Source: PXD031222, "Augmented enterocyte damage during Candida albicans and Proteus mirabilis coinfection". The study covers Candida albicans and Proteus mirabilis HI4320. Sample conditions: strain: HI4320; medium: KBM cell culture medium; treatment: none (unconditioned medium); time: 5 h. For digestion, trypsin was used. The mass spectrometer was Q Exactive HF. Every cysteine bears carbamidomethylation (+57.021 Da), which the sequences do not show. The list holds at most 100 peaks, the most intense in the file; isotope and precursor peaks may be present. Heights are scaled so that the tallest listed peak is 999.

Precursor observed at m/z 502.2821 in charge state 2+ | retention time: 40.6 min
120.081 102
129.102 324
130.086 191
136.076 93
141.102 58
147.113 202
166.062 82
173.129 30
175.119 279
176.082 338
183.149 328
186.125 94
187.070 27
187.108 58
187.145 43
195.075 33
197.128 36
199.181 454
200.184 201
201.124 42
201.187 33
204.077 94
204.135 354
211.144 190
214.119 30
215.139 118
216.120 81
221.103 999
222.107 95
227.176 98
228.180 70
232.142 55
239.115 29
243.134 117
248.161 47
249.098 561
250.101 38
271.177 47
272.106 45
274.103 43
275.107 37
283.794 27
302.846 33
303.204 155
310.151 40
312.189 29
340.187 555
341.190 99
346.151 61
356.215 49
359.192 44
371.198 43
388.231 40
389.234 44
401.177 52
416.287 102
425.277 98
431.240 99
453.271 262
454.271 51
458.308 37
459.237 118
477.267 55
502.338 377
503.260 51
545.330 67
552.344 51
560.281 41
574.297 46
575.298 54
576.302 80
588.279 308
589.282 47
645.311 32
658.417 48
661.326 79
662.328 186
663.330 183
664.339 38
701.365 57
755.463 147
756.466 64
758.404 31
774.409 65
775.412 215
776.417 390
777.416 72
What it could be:
- [-17.0265]-QHPIEIVGK | very strong, 99%
Mods: cyclisation to pyroglutamate on the N-terminus
Elemental formula: C46H74N12O13
Theoretical neutral mass: 1002.5498 Da
Backbone bonds with an ion: 7 of 8
Source protein: Ketol-acid reductoisomerase (NADP(+)) (ilvC, B4F1U6)
Position in protein: 467-475
Protein's organism: Proteus mirabilis
Observed mass: 1002.550 Da
Order taken from the database: Q1-H2
Assigned peaks:
| m/z | ion |
|---|---|
| 129.102 | y1-H2O |
| 130.086 | y1-NH3 |
| 147.113 | y1 |
| 186.125 | y2-H2O |
| 187.108 | y2-NH3 |
| 204.135 | y2 |
| 221.103 | a2 |
| 222.107 | a2 isotope |
| 249.098 | b2 |
| 250.101 | b2 isotope |
| 303.204 | y3 |
| 340.187 | int. PIE |
| 341.190 | int. PIE isotope |
| 346.151 | b3 |
| 416.287 | y4 |
| 431.240 | a4 |
| 453.271 | int. PIEI |
| 454.271 | int. PIEI isotope |
| 459.237 | b4 |
| 545.330 | y5 |
| 552.344 | int. PIEIV |
| 560.281 | a5 |
| 588.279 | b5 |
| 589.282 | b5 isotope |
| 658.417 | y6 |
| 701.365 | b6 |
| 755.463 | y7 |
| 756.466 | y7 isotope |
Further peaks fit a co-eluting peptide: LILSGEVNR [z=2] - y1 175.119, b2 227.176, y3 388.231, y5 574.297, y6 661.326, y7 774.409